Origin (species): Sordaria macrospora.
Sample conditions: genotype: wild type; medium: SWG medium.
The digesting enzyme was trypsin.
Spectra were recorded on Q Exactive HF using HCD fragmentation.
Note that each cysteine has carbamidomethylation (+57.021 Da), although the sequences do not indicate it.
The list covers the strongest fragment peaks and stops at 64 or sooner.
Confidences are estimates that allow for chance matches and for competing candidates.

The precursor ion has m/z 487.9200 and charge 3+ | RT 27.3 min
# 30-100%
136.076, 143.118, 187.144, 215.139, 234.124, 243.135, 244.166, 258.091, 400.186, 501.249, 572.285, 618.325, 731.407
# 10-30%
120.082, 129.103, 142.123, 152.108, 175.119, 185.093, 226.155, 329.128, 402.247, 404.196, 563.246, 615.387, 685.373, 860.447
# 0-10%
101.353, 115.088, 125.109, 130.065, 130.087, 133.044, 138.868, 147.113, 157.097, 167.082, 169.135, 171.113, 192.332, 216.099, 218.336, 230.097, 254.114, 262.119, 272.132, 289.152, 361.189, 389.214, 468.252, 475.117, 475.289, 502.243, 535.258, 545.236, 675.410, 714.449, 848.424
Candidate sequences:
- LTPSSQYLAPCPK (very strong, 99%)
Modified residues: only the fixed ones
Molecular formula: C65H104N16O20S
Theoretical neutral mass: 1460.7334 Da
Intensity explained: 55%
Source protein: Uncharacterized protein (SMACR_08935, A0A8S8ZPW9)
Position in protein: 13-25
Observed mass: 1460.738 Da
Matched peaks: y1 at 147.113 | y2 at 244.166 | y3 at 404.196 | y4 at 501.249 | y5 at 572.285 | y6 at 685.373 | b2 at 215.139 | y1-H2O at 129.103 | y1-NH3 at 130.087 | y2-H2O at 226.155 | a2 at 187.144 | int PS-CO at 157.097 | int PS-H2O at 167.082 | int PS at 185.093 | int SQ at 216.099 | int PC-CO at 230.097 | int PC at 258.091 | int APC at 329.128 | int PSSQ at 400.186 | int PSSQY at 563.246 | imm C(cam) at 133.044 | imm Y at 136.076
Probably mixed in: NFVIINQK, 2+, precursor 488.29. Ions: b2 at 262.119 | b3 at 361.189 | y3 at 389.214 | y5 at 615.387 | y6 at 714.449